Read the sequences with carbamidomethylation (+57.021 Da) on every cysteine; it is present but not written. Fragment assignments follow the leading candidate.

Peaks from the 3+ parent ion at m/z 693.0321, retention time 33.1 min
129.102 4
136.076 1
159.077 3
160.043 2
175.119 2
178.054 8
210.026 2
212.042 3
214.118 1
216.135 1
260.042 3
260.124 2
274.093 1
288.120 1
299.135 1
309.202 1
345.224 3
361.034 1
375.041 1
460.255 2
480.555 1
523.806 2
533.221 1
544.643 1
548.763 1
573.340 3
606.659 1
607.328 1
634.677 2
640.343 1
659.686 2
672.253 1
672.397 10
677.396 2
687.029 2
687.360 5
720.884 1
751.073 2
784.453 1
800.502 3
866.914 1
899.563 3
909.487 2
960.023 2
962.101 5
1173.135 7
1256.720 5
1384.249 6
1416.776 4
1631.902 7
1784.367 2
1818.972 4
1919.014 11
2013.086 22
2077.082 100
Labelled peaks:
| m/z | ion |
|---|---|
| 175.119 | y(1) |
| 345.224 | y(3) |
| 460.255 | y(4) |
| 573.340 | y(5) |
| 672.397 | y(6) |
| 800.502 | y(7) |
| 899.563 | y(8) |
| 523.806 | y(9)++ |
| 1416.776 | y(12) |
| 1631.902 | y(14) |
| 909.487 | y(16)++ |
| 606.659 | y(16)+++ |
| 1919.014 | y(17) |
| 960.023 | y(17)++ |
| 640.343 | y(17)+++ |
| 159.077 | b(2) |
| 260.124 | b(3) |
| 533.221 | b(6) |
| 299.135 | b(4)-H2O |
| 687.029 | precursor-H2O+++ |
| 687.360 | precursor-NH3+++ |
| 2077.082 | precursor |
| 288.120 | TGE internal |
Candidate: TGTGESKCPLM[Oxidation]VKVLDAVR 99%
Mods: oxidation on M11; Molecular formula: C87H153N25O29S2; Theoretical neutral mass: 2076.0707 Da; From protein: Transthyretin (TTR, P02766); Location: 23-41; Organism: Homo sapiens; Precursor neutral mass: 2076.074 Da; Stretches of unproven order: T1-G2, G4-E5, C8-L10, A17-V18

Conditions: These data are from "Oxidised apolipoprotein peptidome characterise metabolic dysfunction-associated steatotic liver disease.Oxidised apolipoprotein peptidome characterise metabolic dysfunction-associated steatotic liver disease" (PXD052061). The sample is from Homo sapiens. Sample details: material: serum. Enzyme: none (no digestion step). The experiment used Q Exactive as its mass spectrometer.